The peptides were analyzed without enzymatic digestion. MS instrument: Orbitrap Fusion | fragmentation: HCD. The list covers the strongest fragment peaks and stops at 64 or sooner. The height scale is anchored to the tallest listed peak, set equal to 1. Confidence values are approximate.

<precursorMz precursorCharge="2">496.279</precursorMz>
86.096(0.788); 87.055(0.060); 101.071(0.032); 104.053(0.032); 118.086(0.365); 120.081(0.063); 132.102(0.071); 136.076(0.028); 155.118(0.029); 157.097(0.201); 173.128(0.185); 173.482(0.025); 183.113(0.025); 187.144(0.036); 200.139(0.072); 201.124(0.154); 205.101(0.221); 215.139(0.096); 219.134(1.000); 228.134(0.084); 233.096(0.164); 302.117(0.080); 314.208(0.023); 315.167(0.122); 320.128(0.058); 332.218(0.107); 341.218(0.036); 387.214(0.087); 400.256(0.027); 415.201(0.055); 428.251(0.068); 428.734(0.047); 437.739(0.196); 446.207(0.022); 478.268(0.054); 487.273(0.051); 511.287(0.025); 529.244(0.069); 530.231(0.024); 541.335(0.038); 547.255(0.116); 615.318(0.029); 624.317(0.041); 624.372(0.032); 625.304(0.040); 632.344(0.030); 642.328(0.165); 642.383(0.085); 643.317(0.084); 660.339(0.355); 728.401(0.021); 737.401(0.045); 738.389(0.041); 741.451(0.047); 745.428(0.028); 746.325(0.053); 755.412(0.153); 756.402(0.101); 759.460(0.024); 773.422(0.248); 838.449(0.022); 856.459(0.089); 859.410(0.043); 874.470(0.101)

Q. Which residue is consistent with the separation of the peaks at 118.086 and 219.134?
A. Peak-to-peak difference 101.048; matches threonine (T), residue mass 101.048.

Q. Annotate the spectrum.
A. {"118.086": "y1", "219.134": "y2", "332.218": "y3", "759.460": "y7", "233.096": "b2", "320.128": "b3", "547.255": "b5", "660.339": "b6", "773.422": "b7", "874.470": "b8", "201.124": "y2-H2O", "314.208": "y3-H2O", "541.335": "y5-H2O", "741.451": "y7-H2O", "302.117": "b3-H2O", "415.201": "b4-H2O", "529.244": "b5-H2O", "530.231": "b5-NH3", "642.328": "b6-H2O", "643.317": "b6-NH3", "755.412": "b7-H2O", "756.402": "b7-NH3", "856.459": "b8-H2O", "205.101": "a2", "632.344": "a6", "745.428": "a7", "487.273": "prec-H2O²⁺", "187.144": "internal-IT-CO", "200.139": "internal-LN-CO", "215.139": "internal-IT", "228.134": "internal-LN", "315.167": "internal-SLN", "341.218": "internal-LNI", "428.251": "internal-SLNI", "446.207": "internal-MSLN", "86.096": "L/I immonium", "87.055": "N immonium", "104.053": "M immonium"}

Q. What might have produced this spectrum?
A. TMSLNIITV
Probability correct: 99%

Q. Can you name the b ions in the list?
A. b2, b3, b5, b6, b7 and b8.

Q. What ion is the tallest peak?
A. m/z 219.134 = y2; the last 2 residues (TV), charge 1+.

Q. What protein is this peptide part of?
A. Segment polarity protein dishevelled homolog DVL-3 (DVL3, Q92997), residues 242 to 250 (shared; other genes: 2).

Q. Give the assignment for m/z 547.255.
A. m/z 547.255 is identified as b5, representing the first 5 residues (TMSLN), charge 1+.